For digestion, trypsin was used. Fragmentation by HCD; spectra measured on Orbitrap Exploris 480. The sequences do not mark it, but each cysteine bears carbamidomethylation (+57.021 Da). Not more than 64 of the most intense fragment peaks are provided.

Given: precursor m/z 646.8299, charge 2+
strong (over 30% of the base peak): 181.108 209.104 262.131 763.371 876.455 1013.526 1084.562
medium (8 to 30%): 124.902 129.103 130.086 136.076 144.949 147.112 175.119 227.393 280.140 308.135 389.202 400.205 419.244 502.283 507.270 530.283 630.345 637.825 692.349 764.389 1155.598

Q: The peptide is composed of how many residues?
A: Residue count: 12.

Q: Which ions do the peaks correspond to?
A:
175.12 → y1
419.24 → y3
692.35 → y6
763.37 → y7
876.46 → y8
1013.53 → y9
507.27 → y9 2+
1084.56 → y10
1155.60 → y11
209.10 → b2
280.14 → b3
530.28 → b5
262.13 → b3-H2O
181.11 → a2
637.83 → p-H2O 2+

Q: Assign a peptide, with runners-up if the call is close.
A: HAAHLATGDMLR
Reliability: 99%